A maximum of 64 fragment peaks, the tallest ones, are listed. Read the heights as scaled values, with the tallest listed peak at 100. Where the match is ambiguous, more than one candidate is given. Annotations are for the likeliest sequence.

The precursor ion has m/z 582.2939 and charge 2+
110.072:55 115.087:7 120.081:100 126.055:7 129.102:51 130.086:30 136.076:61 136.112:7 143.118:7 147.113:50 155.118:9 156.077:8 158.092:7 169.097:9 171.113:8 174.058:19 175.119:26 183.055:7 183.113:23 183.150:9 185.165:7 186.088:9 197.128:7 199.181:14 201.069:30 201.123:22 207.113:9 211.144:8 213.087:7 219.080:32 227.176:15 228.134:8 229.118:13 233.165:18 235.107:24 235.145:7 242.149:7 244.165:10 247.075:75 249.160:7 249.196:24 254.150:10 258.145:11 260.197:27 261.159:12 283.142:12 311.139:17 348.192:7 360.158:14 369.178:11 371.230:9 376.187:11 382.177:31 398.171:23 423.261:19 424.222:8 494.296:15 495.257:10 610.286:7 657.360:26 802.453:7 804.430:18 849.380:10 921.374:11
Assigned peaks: 120.08 (immonium F), 129.10 (y1-H2O), 130.09 (y1-NH3), 136.08 (immonium Y), 147.11 (y1), 219.08 (a2), 247.08 (b2), 260.20 (y2), 348.19 (internal AYL), 360.16 (b3), 376.19 (internal DLF), 382.18 (internal FYA), 398.17 (internal YAY), 423.26 (y3), 424.22 (internal LFY), 494.30 (y4), 495.26 (internal LFYA), 657.36 (y5), 804.43 (y6)
Rank 1: MDLFYAYLK (confidence 0.99)
Modifications: none
Formula: C57H82N10O14S
Explained intensity: 52%
Cleavages seen: 7 of 8
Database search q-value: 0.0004
Neutral mass: 1162.573 Da
Order not fixed by the main ion series: M1-D2

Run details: Species in the dataset: Spodoptera frugiperda and Trichoplusia ni. Experimental condition: strain: Sf21; material: cells; extract: tryptic peptides, high pH reversed-phase prefractionated; method: MaxQuant Andromeda peak list, HCD FTMS. The sample was digested using trypsin. Multiply charged fragments may be listed at their singly charged m/z, since the data were charge-deconvoluted.